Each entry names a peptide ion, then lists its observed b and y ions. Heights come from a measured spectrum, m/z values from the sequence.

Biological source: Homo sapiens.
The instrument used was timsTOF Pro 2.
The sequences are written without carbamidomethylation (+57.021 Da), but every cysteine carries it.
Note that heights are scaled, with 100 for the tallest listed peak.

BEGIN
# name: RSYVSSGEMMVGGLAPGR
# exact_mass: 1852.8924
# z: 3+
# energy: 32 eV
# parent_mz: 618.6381
297.1557/5 = b5++
329.1932/13 = y3+
363.7165/3 = y8++
400.2303/23 = y4+
407.2037/5 = b3+
429.2367/9 = y9++
433.7038/6 = b8++
494.7570/5 = y10++
499.2240/3 = b9++
506.2722/8 = b4+
513.3143/10 = y5+
564.7443/8 = b10++
570.3358/31 = y6+
587.7890/4 = y12++
593.3042/6 = b5+
614.2784/6 = b11++
627.3573/100 = y7+
631.3050/2 = y13++
642.7892/3 = b12++
671.2999/1 = b13++
680.3362/8 = b6+
726.4257/57 = y8+
727.8420/3 = b14++
737.3577/9 = b7+
840.3976/1 = b17++
849.4029/2 = y17++
857.4662/19 = y9+
866.4003/46 = b8+
988.5067/2 = y10+
997.4407/43 = b9+
1128.4812/16 = b10+
1174.5707/2 = y12+
1227.5497/1 = b11+
1284.5712/2 = b12+
1341.5925/1 = b13+
END

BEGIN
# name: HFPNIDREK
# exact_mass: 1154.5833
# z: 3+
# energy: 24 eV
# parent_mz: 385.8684
274.1454/48 = y4++
285.1346/57 = b2+
382.1874/29 = b3+
432.2565/62 = y3+
436.2352/77 = y7++
496.2303/74 = b4+
505.2462/47 = b8++
509.7694/43 = y8++
547.2834/100 = y4+
609.3143/25 = b5+
660.3675/35 = y5+
724.3413/18 = b6+
774.4105/92 = y6+
871.4632/34 = y7+
END

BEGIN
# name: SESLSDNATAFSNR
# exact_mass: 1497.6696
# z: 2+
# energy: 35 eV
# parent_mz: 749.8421
217.0819/30 = b2+
289.1619/56 = y2+
304.1139/57 = b3+
376.1939/44 = y3+
417.1980/33 = b4+
504.2300/35 = b5+
523.2623/33 = y4+
594.2994/26 = y5+
619.2570/83 = b6+
695.3471/45 = y6+
733.2999/32 = b7+
766.3842/63 = y7+
804.3370/43 = b8+
880.4272/31 = y8+
905.3847/27 = b9+
976.4218/55 = b10+
995.4541/66 = y9+
1082.4861/100 = y10+
1123.4902/21 = b11+
1195.5702/15 = y11+
1282.6022/7 = y12+
END

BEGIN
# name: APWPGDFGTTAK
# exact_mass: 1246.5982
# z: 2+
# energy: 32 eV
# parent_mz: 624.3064
624.2776/100 = b6+
624.3351/86 = y6+
739.3621/43 = y7+
771.3461/8 = b7+
796.3835/38 = y8+
893.4363/88 = y9+
1030.4629/39 = b10+
1079.5156/52 = y10+
1101.5000/41 = b11+
END

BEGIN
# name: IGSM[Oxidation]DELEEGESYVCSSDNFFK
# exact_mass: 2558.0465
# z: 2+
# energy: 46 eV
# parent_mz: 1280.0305
520.2072/83 = b5+
555.2925/100 = y4+
649.2498/88 = b6+
762.3339/32 = b7+
844.3835/91 = y7+
891.3764/55 = b8+
1004.4142/12 = y8+
1020.4190/64 = b9+
1077.4404/62 = b10+
1103.4827/41 = y9+
1206.4830/34 = b11+
1353.5780/36 = y11+
1456.5785/42 = b13+
1482.6206/84 = y12+
1539.6421/11 = y13+
END

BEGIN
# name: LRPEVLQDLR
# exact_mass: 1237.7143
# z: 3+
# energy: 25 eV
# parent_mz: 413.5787
270.1924/10 = b2+
288.2030/29 = y2+
298.1818/14 = b5++
322.6899/9 = y5++
354.7238/22 = b6++
403.2299/35 = y3+
485.2718/8 = y8++
496.2878/100 = b4+
531.2885/63 = y4+
532.8086/9 = b9++
595.3562/75 = b5+
644.3726/22 = y5+
708.4403/29 = b6+
743.4410/5 = y6+
872.4836/7 = y7+
969.5364/2 = y8+
END

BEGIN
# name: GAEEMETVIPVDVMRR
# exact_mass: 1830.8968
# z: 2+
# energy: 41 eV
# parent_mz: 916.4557
387.1510/53 = b4+
518.1915/28 = b5+
561.3290/100 = y4+
647.2341/53 = b6+
676.3559/33 = y5+
748.2818/91 = b7+
775.4243/18 = y6+
847.3502/40 = b8+
872.4771/65 = y7+
960.4343/34 = b9+
985.5612/29 = y8+
1084.6295/30 = y9+
1185.6772/37 = y10+
1271.5824/28 = b12+
1370.6508/32 = b13+
END

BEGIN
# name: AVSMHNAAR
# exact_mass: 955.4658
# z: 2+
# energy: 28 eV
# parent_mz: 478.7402
246.1561/16 = y2+
317.1932/27 = y3+
431.2361/22 = y4+
526.2442/17 = b5+
568.2950/27 = y5+
640.2872/12 = b6+
699.3355/24 = y6+
711.3243/4 = b7+
782.3614/19 = b8+
786.3676/100 = y7+
885.4360/10 = y8+
END

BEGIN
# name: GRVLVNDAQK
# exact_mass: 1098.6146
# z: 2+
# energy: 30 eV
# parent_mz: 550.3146
346.2085/46 = y3+
426.2823/25 = b4+
461.2354/31 = y4+
525.3508/32 = b5+
575.2784/27 = y5+
639.3937/56 = b6+
674.3468/34 = y6+
754.4206/100 = b7+
787.4308/11 = y7+
825.4577/85 = b8+
886.4993/27 = y8+
953.5163/51 = b9+
END

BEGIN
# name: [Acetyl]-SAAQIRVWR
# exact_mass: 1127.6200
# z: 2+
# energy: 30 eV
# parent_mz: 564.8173
201.0870/45 = b2+
272.1241/15 = b3+
616.3678/17 = y4+
669.3679/59 = b6+
729.4518/38 = y5+
857.5104/95 = y6+
928.5475/100 = y7+
END

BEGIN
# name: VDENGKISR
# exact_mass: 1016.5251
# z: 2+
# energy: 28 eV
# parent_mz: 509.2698
262.1510/56 = y2+
375.2350/76 = y3+
503.3300/100 = y4+
560.3515/45 = y5+
803.4370/24 = y7+
918.4639/50 = y8+
END

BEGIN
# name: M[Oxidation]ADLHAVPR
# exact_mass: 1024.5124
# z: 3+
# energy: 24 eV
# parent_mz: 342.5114
272.1717/39 = y2+
290.1717/22 = y5++
334.1067/14 = b3+
371.2401/32 = y3+
404.2272/16 = y7++
439.7458/29 = y8++
442.2773/100 = y4+
447.1908/26 = b4+
579.3362/25 = y5+
584.2497/13 = b5+
692.4202/16 = y6+
END